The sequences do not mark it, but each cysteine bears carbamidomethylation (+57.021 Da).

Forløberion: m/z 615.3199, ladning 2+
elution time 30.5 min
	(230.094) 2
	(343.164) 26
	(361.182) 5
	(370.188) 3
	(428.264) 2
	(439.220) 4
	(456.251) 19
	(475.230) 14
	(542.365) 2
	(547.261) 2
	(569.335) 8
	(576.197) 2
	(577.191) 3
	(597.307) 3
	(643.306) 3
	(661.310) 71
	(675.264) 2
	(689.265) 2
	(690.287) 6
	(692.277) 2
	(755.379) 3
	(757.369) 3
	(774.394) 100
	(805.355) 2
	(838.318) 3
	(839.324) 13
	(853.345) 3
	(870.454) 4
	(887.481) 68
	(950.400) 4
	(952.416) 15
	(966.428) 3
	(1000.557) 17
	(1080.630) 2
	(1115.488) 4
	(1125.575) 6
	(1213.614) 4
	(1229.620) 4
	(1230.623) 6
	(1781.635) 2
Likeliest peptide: NDLLLWNGER (confidence 0.99)
Modifications: none | Chemical formula: C54H84N16O17 | Matched intensity: 77% | Bond coverage: 6 of 9 | Precursor neutral mass: 1228.625 Da | Order not shown by the fragments: N1-D2, G8-R10
Fragment assignments:
	(230.094) 2 unknown
	(343.164) 26 b3
	(361.182) 5 y3
	(370.188) 3 unknown
	(428.264) 2 unknown
	(439.220) 4 b4-17
	(456.251) 19 b4
	(475.230) 14 y4
	(542.365) 2 unknown
	(547.261) 2 unknown
	(569.335) 8 b5
	(576.197) 2 unknown
	(577.191) 3 unknown
	(597.307) 3 unknown
	(643.306) 3 y5-18
	(661.310) 71 y5
	(675.264) 2 unknown
	(689.265) 2 unknown
	(690.287) 6 unknown
	(692.277) 2 unknown
	(755.379) 3 unknown
	(757.369) 3 y6-17
	(774.394) 100 y6
	(805.355) 2 unknown
	(838.318) 3 unknown
	(839.324) 13 unknown
	(853.345) 3 unknown
	(870.454) 4 y7-17
	(887.481) 68 y7
	(950.400) 4 unknown
	(952.416) 15 unknown
	(966.428) 3 unknown
	(1000.557) 17 y8
	(1080.630) 2 unknown
	(1115.488) 4 unknown
	(1125.575) 6 unknown
	(1213.614) 4 unknown
	(1229.620) 4 unknown
	(1230.623) 6 unknown
	(1781.635) 2 unknown

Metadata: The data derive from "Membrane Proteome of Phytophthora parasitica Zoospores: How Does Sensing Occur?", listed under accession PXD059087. Sample from Phytophthora nicotianae. Sample conditions: material: zoospore flagella membrane fraction; time: zoospore stage; medium: V8 liquid medium, then 2% water agar for 7 days, zoospores released in water; extract: membrane-enriched (Mem-PER), SDS-PAGE gel band in-gel tryptic digest. The peptides come from proteins digested with trypsin. The data come from timsTOF Pro.